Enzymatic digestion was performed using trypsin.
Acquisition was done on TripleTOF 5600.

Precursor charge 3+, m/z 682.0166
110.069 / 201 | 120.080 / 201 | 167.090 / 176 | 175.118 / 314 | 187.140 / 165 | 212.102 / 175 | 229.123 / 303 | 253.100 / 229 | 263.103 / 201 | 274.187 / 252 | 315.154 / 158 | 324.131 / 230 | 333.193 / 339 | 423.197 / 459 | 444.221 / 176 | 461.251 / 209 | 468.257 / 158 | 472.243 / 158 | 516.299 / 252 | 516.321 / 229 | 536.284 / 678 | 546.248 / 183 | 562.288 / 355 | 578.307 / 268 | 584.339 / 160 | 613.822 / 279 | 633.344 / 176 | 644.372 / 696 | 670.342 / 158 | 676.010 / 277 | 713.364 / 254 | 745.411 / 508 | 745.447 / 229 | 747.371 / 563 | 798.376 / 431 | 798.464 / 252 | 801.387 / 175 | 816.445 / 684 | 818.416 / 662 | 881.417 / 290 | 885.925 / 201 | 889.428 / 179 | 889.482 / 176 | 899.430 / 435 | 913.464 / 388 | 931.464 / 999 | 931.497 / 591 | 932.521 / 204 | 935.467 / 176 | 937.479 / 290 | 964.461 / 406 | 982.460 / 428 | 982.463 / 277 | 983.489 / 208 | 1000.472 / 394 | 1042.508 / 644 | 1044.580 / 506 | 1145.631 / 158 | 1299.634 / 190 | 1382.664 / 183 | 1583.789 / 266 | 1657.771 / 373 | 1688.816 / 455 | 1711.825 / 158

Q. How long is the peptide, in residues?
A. It contains 18 residues.

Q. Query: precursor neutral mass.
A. Take the m/z, subtract 1.00728, multiply what remains by 3, and you get 2043.028 Da.

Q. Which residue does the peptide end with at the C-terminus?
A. The residue is arginine (R).

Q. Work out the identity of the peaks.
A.
175.118,y1 +R
274.187,y2 +V
516.321,y4 +EL
644.372,y5 +Q
745.411,y6 +T
816.445,y7 +A
931.497,y8 +D
1044.580,y9 +L
1145.631,y10 +T
253.100,b2 +HD
324.131,b3 +A
423.197,b4 +V
212.102,b4++
536.284,b5 +L
798.376,b7 +FD
899.430,b8 +T
1000.472,b9 +T
1299.634,b12 +LDA
1657.771,b15 +TQE
885.925,b16++ +L
935.467,b17++ +V
798.464,y7-H2O
913.464,y8-H2O
881.417,b8-H2O
982.463,b9-H2O
1382.664,b13-H2O
676.010,parent-H2O+++
229.123,internal LD
263.103,internal FD
472.243,internal TQEL
110.069,imm H
120.080,imm F

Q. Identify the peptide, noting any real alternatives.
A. HDAVLFDTTLDATQELVR
Estimated confidence: 99%

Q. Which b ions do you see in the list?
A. b2, b3, b4, b5, b7, b8, b9, b12, b15, b16 and b17.